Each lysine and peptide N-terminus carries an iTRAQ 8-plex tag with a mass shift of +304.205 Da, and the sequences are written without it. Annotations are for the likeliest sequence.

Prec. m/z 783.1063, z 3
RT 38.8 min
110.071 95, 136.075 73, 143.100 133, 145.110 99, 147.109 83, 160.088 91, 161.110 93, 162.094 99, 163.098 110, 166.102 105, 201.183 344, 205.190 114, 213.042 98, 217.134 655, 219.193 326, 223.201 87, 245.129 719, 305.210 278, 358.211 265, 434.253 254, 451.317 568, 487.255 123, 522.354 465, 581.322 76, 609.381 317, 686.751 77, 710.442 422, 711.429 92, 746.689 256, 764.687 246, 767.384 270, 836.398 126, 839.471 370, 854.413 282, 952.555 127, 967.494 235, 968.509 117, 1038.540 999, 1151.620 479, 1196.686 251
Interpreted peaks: 451.317 -> y1+ +K; 522.354 -> y2+ +A; 609.381 -> y3+ +S; 710.442 -> y4+ +T; 839.471 -> y5+ +E; 952.555 -> y6+ +L; 1196.686 -> y8+ +PF; 434.253 -> b1+ +E; 581.322 -> b2+ +F; 767.384 -> b4+ +AD; 854.413 -> b5+ +S; 967.494 -> b6+ +L; 1038.540 -> b7+ +A; 1151.620 -> b8+ +I; 836.398 -> b5-H2O+; 217.134 -> int(PF-CO); 245.129 -> int(PF); 358.211 -> int(IPF); 487.255 -> int(PFLE); 305.210 -> tag ion
Best hit: EFADSLAIPFLETSAK (0.99)
Modified residues: only the fixed ones
Bonds covered: 13 of 15
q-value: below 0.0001
Observed mass: 2346.297 Da
Order not fixed by the main ion series: A3-D4, P9-F10

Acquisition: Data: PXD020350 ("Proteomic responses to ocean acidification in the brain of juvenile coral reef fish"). Taxon: Acanthochromis polyacanthus. The sample: material: whole brain; time: juvenile, 5 weeks old; extract: protein, tryptic peptides, SCX fractionated; mixed channels: control and elevated CO2 (short-term, long-term, inter-generational) for sensitive and tolerant parental phenotypes. Proteolytic enzyme: trypsin. Run on Q Exactive HF.